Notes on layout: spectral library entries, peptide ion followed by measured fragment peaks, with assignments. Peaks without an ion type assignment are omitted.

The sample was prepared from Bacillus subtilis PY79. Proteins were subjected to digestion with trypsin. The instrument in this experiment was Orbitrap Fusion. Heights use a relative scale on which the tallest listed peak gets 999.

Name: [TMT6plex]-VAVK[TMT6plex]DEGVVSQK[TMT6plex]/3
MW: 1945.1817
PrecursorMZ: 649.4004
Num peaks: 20
230.17 742 cleaved tag
301.24 120 a1
329.24 131 b1
376.28 174 y1
400.28 125 b2
499.35 76 b3
504.34 81 y2
591.37 205 y3
690.44 129 y4
846.53 85 y6
971.63 316 b5
975.57 119 y7
1090.59 74 y8
1100.67 98 b6
1157.69 238 b7
1228.77 243 a8
1256.76 226 b8
1355.84 106 b9
1617.96 128 y11
1946.19 999 precursor
Probability correct: 99%